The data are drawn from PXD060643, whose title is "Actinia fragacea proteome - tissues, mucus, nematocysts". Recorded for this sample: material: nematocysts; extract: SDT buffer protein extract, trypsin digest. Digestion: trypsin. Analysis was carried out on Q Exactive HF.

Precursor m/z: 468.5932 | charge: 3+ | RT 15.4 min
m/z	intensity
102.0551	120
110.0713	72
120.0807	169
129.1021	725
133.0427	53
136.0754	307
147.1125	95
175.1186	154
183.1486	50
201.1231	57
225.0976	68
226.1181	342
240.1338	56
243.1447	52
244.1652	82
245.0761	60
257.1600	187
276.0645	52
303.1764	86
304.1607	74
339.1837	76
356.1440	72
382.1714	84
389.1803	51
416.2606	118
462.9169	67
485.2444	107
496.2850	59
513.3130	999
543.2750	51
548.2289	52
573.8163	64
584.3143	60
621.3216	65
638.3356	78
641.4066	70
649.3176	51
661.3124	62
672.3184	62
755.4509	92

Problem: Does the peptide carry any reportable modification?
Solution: The answer is no.

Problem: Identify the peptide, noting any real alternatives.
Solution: KEDLYNKPIQR [0.99]

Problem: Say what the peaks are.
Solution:
imm. E 102.0551
imm. Y 136.0754
y1 175.1186
b2-H2O 240.1338
internal NK 243.1447
internal ED 245.0761
y4^2+ 257.1600
y2 303.1764
b3-NH3 356.1440
y3 416.2606
parent-NH3^3+ 462.9169
y4-NH3 496.2850
y4 513.3130
y9^2+ 573.8163
a5 621.3216
y10^2+ 638.3356
y5 641.4066
b5 649.3176
y6 755.4509

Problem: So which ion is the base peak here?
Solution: The identity of the m/z 513.3130 peak is y4: the last 4 residues (PIQR), charge 1+.